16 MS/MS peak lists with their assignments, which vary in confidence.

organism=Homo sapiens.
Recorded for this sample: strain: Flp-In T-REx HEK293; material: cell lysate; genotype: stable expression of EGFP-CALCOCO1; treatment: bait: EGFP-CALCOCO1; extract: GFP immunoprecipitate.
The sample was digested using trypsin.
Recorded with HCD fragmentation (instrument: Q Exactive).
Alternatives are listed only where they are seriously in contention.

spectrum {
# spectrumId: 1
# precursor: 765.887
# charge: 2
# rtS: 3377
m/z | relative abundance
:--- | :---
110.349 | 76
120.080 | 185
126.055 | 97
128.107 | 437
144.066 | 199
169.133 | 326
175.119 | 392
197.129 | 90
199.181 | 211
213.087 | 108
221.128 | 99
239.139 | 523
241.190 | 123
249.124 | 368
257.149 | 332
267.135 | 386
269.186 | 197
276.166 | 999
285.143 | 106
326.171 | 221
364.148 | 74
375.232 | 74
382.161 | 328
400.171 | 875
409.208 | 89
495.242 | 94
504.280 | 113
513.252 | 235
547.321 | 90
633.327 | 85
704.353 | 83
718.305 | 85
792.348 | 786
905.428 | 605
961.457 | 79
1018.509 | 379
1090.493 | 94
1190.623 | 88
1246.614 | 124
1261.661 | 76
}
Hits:
  (+42.01)-EIDLLLGQTDDTR (confidence 0.55)
  something else (confidence 0.45)
Peak identities: 144.07 [a1], 175.12 [y1], 257.15 [a2], 267.14 [b2-H2O], 276.17 [y2], 285.14 [b2], 382.16 [b3-H2O], 400.17 [b3], 495.24 [b4-H2O], 513.25 [b4], 718.31 [y6-NH3], 792.35 [y7], 905.43 [y8], 1018.51 [y9], 1246.61 [y11]

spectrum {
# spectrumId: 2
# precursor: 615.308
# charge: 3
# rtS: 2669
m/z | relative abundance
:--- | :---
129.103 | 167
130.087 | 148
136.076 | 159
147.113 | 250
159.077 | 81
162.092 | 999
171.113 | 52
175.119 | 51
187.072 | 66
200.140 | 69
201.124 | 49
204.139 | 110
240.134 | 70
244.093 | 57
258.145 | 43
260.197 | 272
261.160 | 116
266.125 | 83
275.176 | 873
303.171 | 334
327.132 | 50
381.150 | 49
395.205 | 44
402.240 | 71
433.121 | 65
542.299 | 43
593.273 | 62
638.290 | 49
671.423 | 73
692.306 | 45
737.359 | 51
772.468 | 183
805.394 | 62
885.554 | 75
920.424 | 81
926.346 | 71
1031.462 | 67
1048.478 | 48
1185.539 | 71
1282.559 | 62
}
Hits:
  (+26.02)-IYVASVHQDLSDDDIK (confidence 0.85)
  something else (confidence 0.15)
Peak identities: 129.10 [y1-H2O], 130.09 [y1-NH3], 136.08 [Imm-Y], 147.11 [y1], 159.08 [internal AS], 171.11 [internal VA], 201.12 [internal LS], 240.13 [internal VAS-H2O], 244.09 [internal QD], 258.15 [internal VAS], 260.20 [y2], 266.13 [internal HQ], 275.18 [a2], 303.17 [b2], 381.15 [internal HQD], 395.21 [internal ASVH], 402.24 [b3], 433.12 [internal SDDD], 542.30 [b5-H2O], 593.27 [y10++], 692.31 [y6], 805.39 [y7], 920.42 [y8], 1031.46 [y9-NH3], 1048.48 [y9], 1185.54 [y10]

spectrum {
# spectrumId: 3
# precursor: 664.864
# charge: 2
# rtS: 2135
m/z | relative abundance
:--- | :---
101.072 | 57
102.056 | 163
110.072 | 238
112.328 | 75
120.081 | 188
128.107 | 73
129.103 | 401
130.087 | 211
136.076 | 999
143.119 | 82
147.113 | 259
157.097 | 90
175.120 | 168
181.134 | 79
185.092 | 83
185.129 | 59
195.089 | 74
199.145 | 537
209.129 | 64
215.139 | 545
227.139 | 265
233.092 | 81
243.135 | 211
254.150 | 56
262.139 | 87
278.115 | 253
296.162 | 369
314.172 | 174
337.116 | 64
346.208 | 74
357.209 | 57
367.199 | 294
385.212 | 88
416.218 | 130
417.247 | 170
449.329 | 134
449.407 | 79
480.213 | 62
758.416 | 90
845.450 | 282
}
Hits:
  (+42.01)-ALSAVSAQAAAAQK (confidence 0.85)
  something else (confidence 0.15)
Peak identities: 101.07 [Imm-Q], 129.10 [y1-H2O], 130.09 [y1-NH3], 147.11 [y1], 199.15 [a2], 209.13 [b2-H2O], 227.14 [b2], 296.16 [b3-H2O], 314.17 [b3], 346.21 [y3], 367.20 [b4-H2O], 385.21 [b4], 417.25 [y4], 758.42 [y8], 845.45 [y9]

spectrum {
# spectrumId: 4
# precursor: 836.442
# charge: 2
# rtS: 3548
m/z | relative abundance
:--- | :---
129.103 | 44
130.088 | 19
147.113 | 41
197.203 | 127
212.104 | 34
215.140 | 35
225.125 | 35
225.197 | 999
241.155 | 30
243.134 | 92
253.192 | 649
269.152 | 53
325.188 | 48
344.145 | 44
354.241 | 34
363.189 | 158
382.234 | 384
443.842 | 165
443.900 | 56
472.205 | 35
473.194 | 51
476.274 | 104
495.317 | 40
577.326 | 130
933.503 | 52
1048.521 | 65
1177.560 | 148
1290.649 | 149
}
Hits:
  (+26.02)-ILELEDDIQTISEK (confidence 0.85)
  something else (confidence 0.15)
Peak identities: 129.10 [y1-H2O], 130.09 [y1-NH3], 147.11 [y1], 215.14 [internal TI], 225.13 [internal LE-H2O], 225.20 [a2], 243.13 [internal LE], 253.19 [b2], 344.15 [internal DDI], 354.24 [a3], 363.19 [y3], 382.23 [b3], 472.21 [internal DDIQ], 476.27 [y4], 495.32 [b4], 577.33 [y5], 1048.52 [y9], 1177.56 [y10], 1290.65 [y11]

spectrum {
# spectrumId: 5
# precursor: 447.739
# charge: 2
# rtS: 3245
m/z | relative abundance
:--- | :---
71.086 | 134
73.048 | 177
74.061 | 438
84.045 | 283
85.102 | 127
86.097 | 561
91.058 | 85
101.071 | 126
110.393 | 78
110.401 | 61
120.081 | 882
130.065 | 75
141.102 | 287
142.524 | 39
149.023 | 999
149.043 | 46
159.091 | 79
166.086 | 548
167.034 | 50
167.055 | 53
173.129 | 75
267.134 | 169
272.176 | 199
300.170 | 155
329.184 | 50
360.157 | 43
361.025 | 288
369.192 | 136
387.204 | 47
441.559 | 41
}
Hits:
  LWSLQTF (confidence 0.90)
Peak identities: 74.06 [Imm-T], 84.05 [Imm-Q-NH3], 86.10 [Imm-L/I], 101.07 [Imm-Q], 120.08 [Imm-F], 159.09 [Imm-W], 166.09 [y1], 267.13 [y2], 272.18 [a2], 300.17 [b2], 329.18 [internal SLQ], 369.19 [b3-H2O], 387.20 [b3]

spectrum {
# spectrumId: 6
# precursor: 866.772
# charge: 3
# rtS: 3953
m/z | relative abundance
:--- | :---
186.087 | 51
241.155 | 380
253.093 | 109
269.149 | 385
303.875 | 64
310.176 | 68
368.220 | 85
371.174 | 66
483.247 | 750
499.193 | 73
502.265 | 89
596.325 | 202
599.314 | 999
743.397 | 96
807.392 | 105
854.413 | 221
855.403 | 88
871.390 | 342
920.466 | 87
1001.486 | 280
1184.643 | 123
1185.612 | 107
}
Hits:
  (+26.02)-ELVDIFVVGQQC(+57.02)PLFEVPGPNSK (confidence 0.40)
  something else (confidence 0.60)
Peak identities: 186.09 [internal GQ], 241.16 [a2], 269.15 [b2], 368.22 [b3], 371.17 [internal C(+57.02)PL], 483.25 [b4], 502.27 [y5], 596.33 [b5], 599.31 [y6], 743.40 [b6], 1184.64 [y11]

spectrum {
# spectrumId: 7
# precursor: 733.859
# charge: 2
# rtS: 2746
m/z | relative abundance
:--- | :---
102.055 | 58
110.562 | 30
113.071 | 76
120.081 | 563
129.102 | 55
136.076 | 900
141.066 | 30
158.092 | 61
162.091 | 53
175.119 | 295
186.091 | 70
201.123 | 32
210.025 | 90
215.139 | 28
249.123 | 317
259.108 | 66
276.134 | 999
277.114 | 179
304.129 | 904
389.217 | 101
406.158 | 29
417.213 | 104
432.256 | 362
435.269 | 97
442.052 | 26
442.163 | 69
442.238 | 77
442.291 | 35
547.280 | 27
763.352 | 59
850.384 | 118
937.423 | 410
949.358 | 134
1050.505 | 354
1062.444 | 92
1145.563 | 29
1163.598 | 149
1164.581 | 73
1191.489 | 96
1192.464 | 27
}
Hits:
  (+26.02)-NYLLSSSEDGTVR (confidence 0.85)
  something else (confidence 0.15)
Peak identities: 102.06 [Imm-E], 113.07 [a1], 136.08 [Imm-Y], 141.07 [b1], 158.09 [y1-NH3], 175.12 [y1], 201.12 [internal LS], 276.13 [a2], 304.13 [b2], 389.22 [a3], 417.21 [b3], 432.26 [y4], 547.28 [y5], 763.35 [y7], 850.38 [y8], 937.42 [y9], 1050.51 [y10], 1163.60 [y11]

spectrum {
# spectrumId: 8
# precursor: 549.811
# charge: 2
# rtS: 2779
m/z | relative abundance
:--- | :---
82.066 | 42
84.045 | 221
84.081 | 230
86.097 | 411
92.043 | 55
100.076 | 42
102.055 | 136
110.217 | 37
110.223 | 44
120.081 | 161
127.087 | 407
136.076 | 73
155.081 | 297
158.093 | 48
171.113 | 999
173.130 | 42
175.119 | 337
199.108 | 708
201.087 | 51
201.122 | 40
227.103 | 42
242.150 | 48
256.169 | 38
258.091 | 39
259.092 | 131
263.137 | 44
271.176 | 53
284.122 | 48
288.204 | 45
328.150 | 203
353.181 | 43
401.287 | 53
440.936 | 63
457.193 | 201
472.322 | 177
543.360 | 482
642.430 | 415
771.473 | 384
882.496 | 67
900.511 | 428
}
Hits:
  (+26.02)-TAEEVAALIR (confidence 0.75)
  something else (confidence 0.25)
Peak identities: 84.05 [Imm-E-H2O], 86.10 [Imm-L/I], 100.08 [a1], 102.06 [Imm-E], 158.09 [y1-NH3], 171.11 [a2], 175.12 [y1], 199.11 [b2], 201.09 [internal AE], 242.15 [internal VAA], 259.09 [internal EE], 271.18 [y2-NH3], 288.20 [y2], 328.15 [b3], 401.29 [y3], 457.19 [b4], 472.32 [y4], 543.36 [y5], 642.43 [y6], 771.47 [y7], 882.50 [y8-H2O], 900.51 [y8]

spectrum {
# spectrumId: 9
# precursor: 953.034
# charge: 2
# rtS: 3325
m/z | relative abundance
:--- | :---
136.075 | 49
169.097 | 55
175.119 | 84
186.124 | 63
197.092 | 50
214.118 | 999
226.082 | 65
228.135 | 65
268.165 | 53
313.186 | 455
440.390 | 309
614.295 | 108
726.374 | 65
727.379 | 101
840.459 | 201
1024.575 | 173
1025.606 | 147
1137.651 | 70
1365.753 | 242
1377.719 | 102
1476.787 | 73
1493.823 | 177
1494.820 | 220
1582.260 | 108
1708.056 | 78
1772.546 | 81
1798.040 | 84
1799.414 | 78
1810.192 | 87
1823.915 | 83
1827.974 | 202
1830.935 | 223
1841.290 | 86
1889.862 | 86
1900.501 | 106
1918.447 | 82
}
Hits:
  VNVVQNNLALLIYLM(+31.99)R (confidence 0.85)
  something else (confidence 0.15)
Peak identities: 136.08 [Imm-Y], 175.12 [y1], 186.12 [a2], 197.09 [b2-NH3], 214.12 [b2], 228.14 [internal VQ], 313.19 [b3], 614.30 [y4], 727.38 [y5], 840.46 [y6], 1024.58 [y8], 1365.75 [y11], 1476.79 [y12-NH3], 1493.82 [y12], 1494.82 [y12 M+1]

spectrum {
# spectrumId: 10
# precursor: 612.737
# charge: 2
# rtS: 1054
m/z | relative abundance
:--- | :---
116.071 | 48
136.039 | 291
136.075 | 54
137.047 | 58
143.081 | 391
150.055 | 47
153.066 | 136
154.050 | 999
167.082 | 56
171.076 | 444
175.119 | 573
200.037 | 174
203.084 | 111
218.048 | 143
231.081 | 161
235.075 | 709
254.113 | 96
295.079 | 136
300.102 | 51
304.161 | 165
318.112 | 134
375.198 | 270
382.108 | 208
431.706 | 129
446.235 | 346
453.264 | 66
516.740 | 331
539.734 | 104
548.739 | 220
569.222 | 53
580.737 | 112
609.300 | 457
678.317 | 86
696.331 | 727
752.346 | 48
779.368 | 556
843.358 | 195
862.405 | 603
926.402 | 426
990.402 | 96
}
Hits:
  SM(+15.99)MM(+31.99)SYAAER (confidence 0.60)
  SM(+15.99)M(+31.99)MSYAAER (confidence 0.25)
  something else (confidence 0.15)
Positional isomers that this scan does not fully resolve.
Peak identities (best match): 136.08 [Imm-Y], 171.08 [b2-CH4SO], 175.12 [y1], 235.08 [b2], 304.16 [y2], 375.20 [y3], 382.11 [internal MM(+31.99)S], 446.24 [y4], 569.22 [y9++], 580.74 [p-CH4SO++], 609.30 [y5], 678.32 [y6-H2O], 696.33 [y6], 990.40 [y8]

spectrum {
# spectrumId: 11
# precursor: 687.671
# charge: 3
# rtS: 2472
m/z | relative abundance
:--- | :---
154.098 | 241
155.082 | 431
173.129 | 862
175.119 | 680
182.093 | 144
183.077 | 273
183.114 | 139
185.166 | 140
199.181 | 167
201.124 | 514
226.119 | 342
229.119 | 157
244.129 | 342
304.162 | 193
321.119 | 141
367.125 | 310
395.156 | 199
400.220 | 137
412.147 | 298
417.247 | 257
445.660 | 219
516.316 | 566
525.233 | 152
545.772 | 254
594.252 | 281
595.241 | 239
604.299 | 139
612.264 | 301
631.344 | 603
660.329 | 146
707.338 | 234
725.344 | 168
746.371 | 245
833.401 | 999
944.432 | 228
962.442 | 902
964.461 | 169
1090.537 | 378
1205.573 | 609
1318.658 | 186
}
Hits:
  QAS(+27.99)DLSLIDKESDDVLER (confidence 0.85)
  something else (confidence 0.15)
Peak identities: 173.13 [internal LS-CO], 175.12 [y1], 182.09 [b2-H2O], 183.08 [b2-NH3], 183.11 [internal LS-H2O], 201.12 [internal LS], 229.12 [internal DL], 244.13 [internal DK], 304.16 [y2], 400.22 [y3-NH3], 412.15 [b4-H2O], 417.25 [y3], 516.32 [y4], 525.23 [b5-H2O], 545.77 [y9++], 612.26 [b6-H2O], 631.34 [y5], 725.34 [b7-H2O], 746.37 [y6], 833.40 [y7], 944.43 [y8-H2O], 962.44 [y8], 1090.54 [y9], 1205.57 [y10], 1318.66 [y11]

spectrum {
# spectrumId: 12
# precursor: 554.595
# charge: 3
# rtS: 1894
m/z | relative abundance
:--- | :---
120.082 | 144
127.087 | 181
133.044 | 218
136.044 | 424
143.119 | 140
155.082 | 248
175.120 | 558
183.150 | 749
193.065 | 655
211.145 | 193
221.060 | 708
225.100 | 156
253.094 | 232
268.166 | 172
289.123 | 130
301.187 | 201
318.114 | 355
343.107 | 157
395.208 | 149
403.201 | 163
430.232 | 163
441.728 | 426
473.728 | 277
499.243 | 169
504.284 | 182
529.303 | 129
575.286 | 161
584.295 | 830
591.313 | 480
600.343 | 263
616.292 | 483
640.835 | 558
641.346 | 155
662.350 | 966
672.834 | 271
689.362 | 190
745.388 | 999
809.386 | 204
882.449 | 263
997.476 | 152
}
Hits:
  M(+31.99)GPLGLDHM(+15.99)ASSIER (confidence 0.90)
Peak identities: 127.09 [internal GP-CO], 136.04 [a1], 155.08 [internal GP], 175.12 [y1], 183.15 [internal PL-CO], 193.07 [a2], 211.15 [internal PL], 221.06 [b2], 225.10 [internal DH-CO], 253.09 [internal DH], 268.17 [internal GPL], 318.11 [b3], 441.73 [y8-CH4SO++], 473.73 [y8++], 504.28 [y4], 584.30 [y11-CH4SO++], 591.31 [y5], 616.29 [y11++], 640.84 [y12-CH4SO++], 662.35 [y6], 672.83 [y12++], 745.39 [y7-CH4SO], 809.39 [y7], 882.45 [y8-CH4SO], 997.48 [y9-CH4SO]

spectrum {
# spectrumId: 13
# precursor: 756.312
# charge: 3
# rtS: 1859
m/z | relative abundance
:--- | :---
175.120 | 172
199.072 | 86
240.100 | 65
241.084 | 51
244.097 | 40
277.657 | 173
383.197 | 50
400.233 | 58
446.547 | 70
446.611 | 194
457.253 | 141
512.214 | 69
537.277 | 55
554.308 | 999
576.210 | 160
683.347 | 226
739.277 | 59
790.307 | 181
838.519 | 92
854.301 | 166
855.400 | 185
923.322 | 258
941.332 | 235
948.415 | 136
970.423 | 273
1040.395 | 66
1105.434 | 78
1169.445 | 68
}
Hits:
  (+27.99)-M(+15.99)REDYDSVEQDGDEPGPQR (confidence 0.85)
  something else (confidence 0.15)
Peak identities: 175.12 [y1], 277.66 [y5++], 400.23 [y3], 457.25 [y4], 512.21 [b4-CH4SO], 537.28 [y5-NH3], 554.31 [y5], 576.21 [b4], 683.35 [y6], 739.28 [b5], 790.31 [b6-CH4SO], 854.30 [b6], 855.40 [y8], 923.32 [b7-H2O], 941.33 [b7], 970.42 [y9], 1040.40 [b8], 1169.45 [b9]

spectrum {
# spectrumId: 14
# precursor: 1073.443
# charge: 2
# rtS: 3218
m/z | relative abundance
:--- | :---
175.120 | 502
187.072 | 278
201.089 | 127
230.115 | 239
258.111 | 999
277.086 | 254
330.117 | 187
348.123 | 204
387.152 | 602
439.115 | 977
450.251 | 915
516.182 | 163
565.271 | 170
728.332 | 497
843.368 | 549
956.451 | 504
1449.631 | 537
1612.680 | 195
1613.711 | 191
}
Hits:
  (+27.99)-SAAEM(+15.99)YGSSFDLDYDFQR (confidence 0.50)
  S(+27.99)AAEM(+15.99)YGSSFDLDYDFQR (confidence 0.40)
Positional isomers that this scan does not fully resolve.
Peak identities (best match): 175.12 [y1], 187.07 [b2], 201.09 [internal AE], 230.12 [a3], 258.11 [b3], 277.09 [internal EM(+15.99)], 348.12 [internal AEM(+15.99)], 387.15 [b4], 450.25 [y3], 516.18 [b5-H2O], 565.27 [y4], 728.33 [y5], 843.37 [y6], 956.45 [y7], 1449.63 [y12], 1612.68 [y13]

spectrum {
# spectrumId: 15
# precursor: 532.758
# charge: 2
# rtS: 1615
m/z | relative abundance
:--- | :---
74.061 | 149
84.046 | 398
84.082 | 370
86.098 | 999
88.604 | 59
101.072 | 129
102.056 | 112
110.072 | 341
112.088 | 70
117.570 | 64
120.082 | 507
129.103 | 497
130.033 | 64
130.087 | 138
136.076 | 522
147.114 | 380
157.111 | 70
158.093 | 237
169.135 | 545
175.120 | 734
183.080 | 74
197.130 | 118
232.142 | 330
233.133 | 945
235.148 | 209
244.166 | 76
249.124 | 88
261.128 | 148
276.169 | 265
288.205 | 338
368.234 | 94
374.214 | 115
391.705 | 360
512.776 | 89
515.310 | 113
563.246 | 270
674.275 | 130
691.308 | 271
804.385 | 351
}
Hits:
  M(+15.99)LLQS(+27.99)SEGR (confidence 0.55)
  M(+15.99)LLQSS(+27.99)EGR (confidence 0.35)
Positional isomers that this scan does not fully resolve.
Peak identities (best match): 84.05 [Imm-E-H2O], 86.10 [Imm-L/I], 101.07 [Imm-Q], 102.06 [Imm-E], 112.09 [Imm-R-NH3], 157.11 [y1-H2O], 158.09 [y1-NH3], 175.12 [y1], 197.13 [b2-CH4SO], 232.14 [y2], 233.13 [a2], 261.13 [b2], 374.21 [b3], 563.25 [y5], 674.28 [y6-NH3], 691.31 [y6], 804.39 [y7]

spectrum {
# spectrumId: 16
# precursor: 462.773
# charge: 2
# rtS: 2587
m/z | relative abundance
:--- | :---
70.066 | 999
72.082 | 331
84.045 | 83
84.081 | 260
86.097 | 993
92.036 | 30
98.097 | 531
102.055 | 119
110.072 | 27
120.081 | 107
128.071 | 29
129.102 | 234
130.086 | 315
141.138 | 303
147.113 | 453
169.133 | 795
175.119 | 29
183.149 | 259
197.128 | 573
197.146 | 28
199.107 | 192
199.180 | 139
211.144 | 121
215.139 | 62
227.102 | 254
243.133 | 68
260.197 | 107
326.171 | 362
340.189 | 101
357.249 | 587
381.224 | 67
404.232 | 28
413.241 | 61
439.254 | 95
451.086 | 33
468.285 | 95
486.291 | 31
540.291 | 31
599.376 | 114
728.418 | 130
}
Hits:
  (+26.02)-VAELEPLK (confidence 0.90)
Peak identities: 70.07 [Imm-P], 72.08 [Imm-V], 84.05 [Imm-E-H2O], 84.08 [Imm-K-NH3], 86.10 [Imm-L/I], 98.10 [a1], 102.06 [Imm-E], 129.10 [y1-H2O], 130.09 [y1-NH3], 147.11 [y1], 169.13 [a2], 183.15 [internal PL-CO], 197.13 [b2], 199.11 [internal EP-CO], 211.14 [internal PL], 215.14 [internal EL-CO], 227.10 [internal EP], 243.13 [internal EL], 260.20 [y2], 326.17 [b3], 340.19 [internal LEP], 357.25 [y3], 439.25 [b4], 468.29 [y4-H2O], 486.29 [y4], 599.38 [y5], 728.42 [y6]